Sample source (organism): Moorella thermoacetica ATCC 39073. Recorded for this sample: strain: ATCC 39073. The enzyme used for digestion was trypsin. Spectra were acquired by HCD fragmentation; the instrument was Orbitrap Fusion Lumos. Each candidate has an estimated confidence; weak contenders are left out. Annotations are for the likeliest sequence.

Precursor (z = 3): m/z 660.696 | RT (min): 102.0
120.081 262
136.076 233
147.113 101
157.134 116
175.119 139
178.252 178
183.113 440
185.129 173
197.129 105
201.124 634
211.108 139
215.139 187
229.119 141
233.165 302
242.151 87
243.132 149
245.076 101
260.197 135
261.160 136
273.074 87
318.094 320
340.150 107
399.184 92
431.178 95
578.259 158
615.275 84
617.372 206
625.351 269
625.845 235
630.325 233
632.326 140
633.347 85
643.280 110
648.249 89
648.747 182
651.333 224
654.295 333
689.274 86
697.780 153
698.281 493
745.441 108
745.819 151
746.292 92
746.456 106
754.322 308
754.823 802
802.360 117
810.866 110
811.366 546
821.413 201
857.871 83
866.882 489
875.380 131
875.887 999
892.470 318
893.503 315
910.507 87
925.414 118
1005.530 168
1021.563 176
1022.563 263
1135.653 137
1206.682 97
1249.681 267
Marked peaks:
imm F 120.081
y1+ 147.113
a2+ 233.165
y2+ 260.197
b2+ 261.160
y11++ 625.351
b5+ 632.326
y8+ 910.507
y11+ 1249.681
Top candidate: LFELEVPEIHDGIVEIK
ID confidence: probable, 90%
Not ruled out: nothing close
PTMs: none | Formula: C92H146N20O28 | Intensity explained: 12% | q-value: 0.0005 | Order taken from the database: L1-F2, E3-E5, P7-I9, H10-E15